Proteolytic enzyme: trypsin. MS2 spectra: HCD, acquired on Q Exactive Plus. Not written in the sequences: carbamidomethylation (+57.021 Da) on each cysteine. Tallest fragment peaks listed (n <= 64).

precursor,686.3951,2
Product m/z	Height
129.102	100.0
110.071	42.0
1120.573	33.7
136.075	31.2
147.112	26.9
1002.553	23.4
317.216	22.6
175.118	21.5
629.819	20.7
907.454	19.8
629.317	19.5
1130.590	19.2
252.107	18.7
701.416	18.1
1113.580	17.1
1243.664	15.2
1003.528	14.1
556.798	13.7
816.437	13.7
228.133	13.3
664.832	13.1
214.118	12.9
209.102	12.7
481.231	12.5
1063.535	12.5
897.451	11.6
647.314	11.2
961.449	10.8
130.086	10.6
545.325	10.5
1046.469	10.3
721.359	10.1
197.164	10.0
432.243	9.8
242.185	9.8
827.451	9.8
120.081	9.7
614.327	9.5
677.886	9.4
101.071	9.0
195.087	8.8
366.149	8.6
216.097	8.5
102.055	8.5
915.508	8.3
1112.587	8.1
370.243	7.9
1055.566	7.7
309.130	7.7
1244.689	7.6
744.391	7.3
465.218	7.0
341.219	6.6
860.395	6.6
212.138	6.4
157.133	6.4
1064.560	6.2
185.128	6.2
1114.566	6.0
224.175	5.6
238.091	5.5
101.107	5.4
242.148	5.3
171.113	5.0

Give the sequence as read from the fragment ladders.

The precursor sits at m/z 686.3951 with charge 2+, so the neutral mass is 1370.776 Da.

y series, C-terminal residue first, counted from water plus a proton (19.018):
y1 147.112: +128.094 = K
y3 317.216: +170.104 = possibly A + V, or G + L/I (order not shown)
y4 432.243: +115.027 = D
y5 545.325: +113.082 = L/I
y ion 701.416: +156.091 = possibly R, or G + V (order not shown)
y ion 816.437: +115.021 = D
y ion 915.508: +99.071 = V
y ion 1002.553: +87.045 = S
MH+ - last y ion: 369.23 = an unassigned stretch

b series, N-terminal end first, starting from the mass of a proton (1.007):
b2 242.185: +241.178 = possibly K + L/I (order not shown)
b3 370.243: +128.058 = Q
b ion 827.451: +457.208 = an unassigned stretch
b ion 1055.566: +228.115 = possibly D + L/I, or E + V (order not shown)
b ion 1112.587: +57.021 = G
The whole peptide (MH+ - H2O) lies 241.19 above the last b ion, matching possibly K + L/I (order not shown)

Between the cleavages of b 1112.587 and y 147.112, by the precursor mass: 113.09 = L/I

These steps get as far as {241.178}QSVD{156.091}LDGLK, leaving the gaps open. Each L may be isoleucine.

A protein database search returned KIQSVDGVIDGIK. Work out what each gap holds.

241.178: KI, 241.179 by calculation
156.091: GV, 156.090 by calculation
The peptide's calculated mass is 1370.777 Da.

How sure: almost certain, 99%
What each peak is: y1 147.112 | y3 317.216 | y4 432.243 | y5 545.325 | y7 701.416 | y8 816.437 | y9 915.508 | y10 1002.553 | y11 1130.590 | y12 1243.664 | b2 242.185 | b3 370.243 | b8 827.451 | b10 1055.566 | b11 1112.587 | b11^2 556.798 | y1-H2O 129.102 | y1-NH3 130.086 | y11-NH3 1113.580 | b2-H2O 224.175 | a1 101.107 | parent-NH3^2 677.886 | imm Q 101.071